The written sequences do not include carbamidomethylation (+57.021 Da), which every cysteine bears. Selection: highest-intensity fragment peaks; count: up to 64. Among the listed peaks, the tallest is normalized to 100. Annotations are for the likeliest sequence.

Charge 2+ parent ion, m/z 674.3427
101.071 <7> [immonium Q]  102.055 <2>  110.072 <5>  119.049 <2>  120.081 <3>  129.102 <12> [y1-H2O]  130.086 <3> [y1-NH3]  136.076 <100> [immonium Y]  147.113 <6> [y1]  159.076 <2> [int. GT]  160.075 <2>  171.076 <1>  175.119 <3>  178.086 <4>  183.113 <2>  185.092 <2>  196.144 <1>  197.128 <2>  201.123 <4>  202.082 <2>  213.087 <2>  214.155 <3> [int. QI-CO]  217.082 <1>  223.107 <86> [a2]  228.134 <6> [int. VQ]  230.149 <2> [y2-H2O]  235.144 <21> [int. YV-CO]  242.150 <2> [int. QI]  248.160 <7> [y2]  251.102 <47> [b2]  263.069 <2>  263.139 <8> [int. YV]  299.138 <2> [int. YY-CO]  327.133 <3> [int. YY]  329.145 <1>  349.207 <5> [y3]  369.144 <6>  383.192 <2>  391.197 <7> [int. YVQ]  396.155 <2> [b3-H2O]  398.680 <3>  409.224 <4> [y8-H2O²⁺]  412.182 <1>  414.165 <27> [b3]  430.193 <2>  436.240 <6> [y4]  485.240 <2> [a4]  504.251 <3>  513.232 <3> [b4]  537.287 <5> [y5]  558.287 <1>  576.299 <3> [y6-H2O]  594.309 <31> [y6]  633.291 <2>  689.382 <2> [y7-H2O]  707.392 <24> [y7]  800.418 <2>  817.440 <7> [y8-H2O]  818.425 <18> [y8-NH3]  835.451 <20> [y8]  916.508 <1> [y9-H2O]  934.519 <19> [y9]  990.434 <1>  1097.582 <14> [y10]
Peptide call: SYYVQIGTSTTK
How sure: firm, 99%
Chemical formula: C60H94N14O21
Precursor error: -0.7 ppm
Bonds covered: 10 of 11
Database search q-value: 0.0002
Source protein: Fibronectin type III domain protein (RIL182_01851, C7G7M3)
Protein positions: 97-108
Residues the ladder does not order: S1-Y2

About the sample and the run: Sample: Roseburia intestinalis L1-82. Sample conditions: strain: L1-82; genome: PRJNA30005; medium: YCFA with 0.5% acetylated galactoglucomannan; time: mid-exponential phase. Proteins were subjected to digestion with trypsin. Instrument used: Q Exactive. Fragmentation used: HCD.